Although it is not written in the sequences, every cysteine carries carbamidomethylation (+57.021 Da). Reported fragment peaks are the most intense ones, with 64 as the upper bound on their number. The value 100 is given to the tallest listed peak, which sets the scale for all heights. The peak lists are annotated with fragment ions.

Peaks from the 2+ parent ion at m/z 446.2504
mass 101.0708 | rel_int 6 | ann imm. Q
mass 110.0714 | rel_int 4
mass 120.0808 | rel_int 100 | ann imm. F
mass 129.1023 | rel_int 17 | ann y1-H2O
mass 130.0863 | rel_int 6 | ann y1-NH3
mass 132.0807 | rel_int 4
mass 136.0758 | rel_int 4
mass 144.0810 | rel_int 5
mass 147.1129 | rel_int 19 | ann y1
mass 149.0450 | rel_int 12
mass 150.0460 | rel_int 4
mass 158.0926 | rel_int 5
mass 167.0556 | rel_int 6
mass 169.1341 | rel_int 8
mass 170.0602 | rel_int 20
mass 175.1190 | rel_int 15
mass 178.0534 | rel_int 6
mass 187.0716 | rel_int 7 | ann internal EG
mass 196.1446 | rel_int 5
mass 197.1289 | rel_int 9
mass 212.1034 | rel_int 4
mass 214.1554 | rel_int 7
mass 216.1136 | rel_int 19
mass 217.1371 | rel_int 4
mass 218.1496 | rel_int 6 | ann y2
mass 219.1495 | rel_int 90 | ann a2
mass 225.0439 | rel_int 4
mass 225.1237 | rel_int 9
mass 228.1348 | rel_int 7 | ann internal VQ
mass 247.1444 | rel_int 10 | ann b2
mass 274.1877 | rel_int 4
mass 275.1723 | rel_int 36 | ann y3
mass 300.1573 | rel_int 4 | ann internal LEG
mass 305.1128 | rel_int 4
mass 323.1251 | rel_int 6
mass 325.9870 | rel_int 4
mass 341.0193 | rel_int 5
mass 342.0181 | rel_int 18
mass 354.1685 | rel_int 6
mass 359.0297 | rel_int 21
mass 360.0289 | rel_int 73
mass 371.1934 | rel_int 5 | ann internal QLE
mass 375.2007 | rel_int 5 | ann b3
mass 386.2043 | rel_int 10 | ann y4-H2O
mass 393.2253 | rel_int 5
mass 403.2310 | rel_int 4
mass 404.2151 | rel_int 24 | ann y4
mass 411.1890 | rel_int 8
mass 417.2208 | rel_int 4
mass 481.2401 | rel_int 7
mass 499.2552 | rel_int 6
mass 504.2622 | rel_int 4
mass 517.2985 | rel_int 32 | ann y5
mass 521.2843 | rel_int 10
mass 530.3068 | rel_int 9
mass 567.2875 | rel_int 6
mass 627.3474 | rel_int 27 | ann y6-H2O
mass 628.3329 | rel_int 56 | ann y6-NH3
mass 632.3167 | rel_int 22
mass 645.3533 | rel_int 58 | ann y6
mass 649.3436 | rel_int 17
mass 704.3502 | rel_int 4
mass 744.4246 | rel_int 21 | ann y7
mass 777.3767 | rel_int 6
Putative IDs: {"FVQLEGAK": "99%"}
Modified residues: none; Molecular formula: C41H66N10O12; Theoretical neutral mass: 890.4862 Da; Precursor mass error: +0.1 ppm; Share of listed intensity explained: 57%; Backbone bonds with an ion: 7 of 7; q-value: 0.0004; From protein: Nucleolar complex protein 4 homolog (Noc4l, Q8BHY2); Protein's organism: Mus musculus; Neutral mass: 890.486 Da

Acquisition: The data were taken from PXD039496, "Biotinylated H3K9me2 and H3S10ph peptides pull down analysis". This sample is of Mus musculus origin. Proteins were subjected to digestion with trypsin. Spectra were acquired on Orbitrap Fusion Lumos. Where isotope peaks gave a fragment's charge, it was converted to its singly charged m/z.